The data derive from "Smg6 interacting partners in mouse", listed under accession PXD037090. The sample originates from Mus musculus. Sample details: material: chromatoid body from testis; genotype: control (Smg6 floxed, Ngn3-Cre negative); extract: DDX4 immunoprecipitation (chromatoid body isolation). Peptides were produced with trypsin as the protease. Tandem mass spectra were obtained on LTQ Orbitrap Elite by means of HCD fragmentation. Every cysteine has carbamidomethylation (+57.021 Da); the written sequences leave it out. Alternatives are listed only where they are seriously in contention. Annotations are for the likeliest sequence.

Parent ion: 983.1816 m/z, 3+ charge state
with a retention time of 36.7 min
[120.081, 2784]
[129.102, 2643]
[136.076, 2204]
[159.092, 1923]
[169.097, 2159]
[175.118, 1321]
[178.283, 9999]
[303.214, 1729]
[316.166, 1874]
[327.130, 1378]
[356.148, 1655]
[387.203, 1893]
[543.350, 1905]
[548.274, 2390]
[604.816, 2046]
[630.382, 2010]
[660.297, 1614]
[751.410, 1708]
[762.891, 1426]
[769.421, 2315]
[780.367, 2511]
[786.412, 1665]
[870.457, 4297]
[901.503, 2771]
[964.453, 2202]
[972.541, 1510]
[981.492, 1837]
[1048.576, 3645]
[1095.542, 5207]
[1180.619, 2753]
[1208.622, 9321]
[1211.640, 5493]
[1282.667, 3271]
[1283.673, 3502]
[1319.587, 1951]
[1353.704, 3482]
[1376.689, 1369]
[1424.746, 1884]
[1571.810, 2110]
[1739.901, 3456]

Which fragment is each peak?
175.12 -> y1, 303.21 -> y2, 901.50 -> y7, 1048.58 -> y8, 1211.64 -> y9, 1282.67 -> y10, 1353.70 -> y11, 1424.75 -> y12, 1571.81 -> y13, 786.41 -> y13^2, 1739.90 -> y15, 870.46 -> y15^2, 769.42 -> b6, 981.49 -> b8, 1095.54 -> b9, 548.27 -> b9^2, 1208.62 -> b10, 604.82 -> b10^2, 751.41 -> b6-H2O, 169.10 -> int PA, 316.17 -> int PAF, 327.13 -> int PDN, 387.20 -> int PAFA, 120.08 -> F immonium, 136.08 -> Y immonium, 1283.67 -> y10 isotope

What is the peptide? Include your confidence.
#1 EILREQPDNIPAFAAAYFENLLEKR (0.99)
Another precursor seems to contribute: HLEVWDPSPEEIITSEINNLSPLSVK [z=3] - 543.35 -> y5, 630.38 -> y6, 780.37 -> b6, 964.45 -> b8, 1319.59 -> b11